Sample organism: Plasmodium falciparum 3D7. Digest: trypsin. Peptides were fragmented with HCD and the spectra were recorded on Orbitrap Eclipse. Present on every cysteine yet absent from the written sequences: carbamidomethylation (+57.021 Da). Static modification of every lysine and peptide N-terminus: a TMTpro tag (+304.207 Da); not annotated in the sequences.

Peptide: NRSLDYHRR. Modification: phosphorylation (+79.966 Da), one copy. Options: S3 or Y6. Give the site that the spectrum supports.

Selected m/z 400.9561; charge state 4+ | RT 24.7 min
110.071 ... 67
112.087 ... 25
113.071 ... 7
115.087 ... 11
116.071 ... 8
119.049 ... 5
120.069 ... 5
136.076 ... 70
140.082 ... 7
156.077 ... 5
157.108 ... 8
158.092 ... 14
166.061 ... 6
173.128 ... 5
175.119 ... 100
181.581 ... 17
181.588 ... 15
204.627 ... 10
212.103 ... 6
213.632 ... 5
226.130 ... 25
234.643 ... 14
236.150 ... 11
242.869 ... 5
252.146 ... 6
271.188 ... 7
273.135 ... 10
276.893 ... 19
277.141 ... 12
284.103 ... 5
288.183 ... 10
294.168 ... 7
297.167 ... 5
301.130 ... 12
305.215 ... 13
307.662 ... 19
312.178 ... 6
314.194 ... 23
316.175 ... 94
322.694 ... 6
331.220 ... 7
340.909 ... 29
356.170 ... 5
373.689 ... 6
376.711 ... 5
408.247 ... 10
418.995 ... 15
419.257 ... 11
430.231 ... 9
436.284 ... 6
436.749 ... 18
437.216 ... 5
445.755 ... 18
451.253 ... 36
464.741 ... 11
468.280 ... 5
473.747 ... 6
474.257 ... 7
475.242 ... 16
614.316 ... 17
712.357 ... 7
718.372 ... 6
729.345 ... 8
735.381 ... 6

For y(4) 2+ at 316.175, y(5) 2+ at 373.689 and y(6) 2+ at 430.231, S3 gives a match and placement on Y6 gives none. Position of the modification: S3. Written out: NRS(ph)LDYHRR.

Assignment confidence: very strong, 99%
Fragment ions: y(1) +R = 175.119; y(2) +R = 331.220; y(3) +H = 468.280; y(3) 2+ = 234.643; y(4) 2+ +Y = 316.175; y(5) 2+ +D = 373.689; y(6) 2+ +L = 430.231; b(1) +N = 419.257; b(2) 2+ +R = 288.183; y(1)-H2O = 157.108; y(1)-NH3 = 158.092; y(2)-NH3 = 314.194; y(3)-NH3 = 451.253; y(3)-NH3 2+ = 226.130; y(4)-NH3 = 614.316; y(4)-NH3 2+ = 307.662; y(5)-NH3 = 729.345; y(7)-H3PO4 2+ = 464.741; b(3)-H3PO4 2+ = 322.694; b(5)-H3PO4 2+ = 436.749; internal-YH-CO = 273.135; internal-HR = 294.168; internal-YH = 301.130; immonium H = 110.071; immonium R-NH3 = 112.087; immonium Y = 136.076; cleaved tag = 305.215